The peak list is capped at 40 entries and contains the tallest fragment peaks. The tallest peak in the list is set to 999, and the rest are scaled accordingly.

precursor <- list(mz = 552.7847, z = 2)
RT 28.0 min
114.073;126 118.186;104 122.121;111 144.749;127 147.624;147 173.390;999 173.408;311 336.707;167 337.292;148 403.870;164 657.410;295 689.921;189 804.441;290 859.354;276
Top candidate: NWM[Oxidation]AQIAVR
How sure: fairly confident
Modified residues: oxidation on M3 | Elemental formula: C48H77N15O13S | Calculated monoisotopic mass: 1103.5546 Da | Precursor error: +0.2 ppm | Intensity explained: 17% | Bond coverage: 2 of 8 | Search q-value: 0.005
Assigned peaks: {"657.410": "y6", "804.441": "y7"}

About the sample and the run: The material is from Ferrimicrobium acidiphilum DSM 19497. Sample conditions: run type: fraction series; strain: DSM 19497; material: cells; fraction: basic reverse phase fraction 12. The digesting enzyme was trypsin. Acquisition details: instrument Orbitrap Fusion, fragmentation HCD.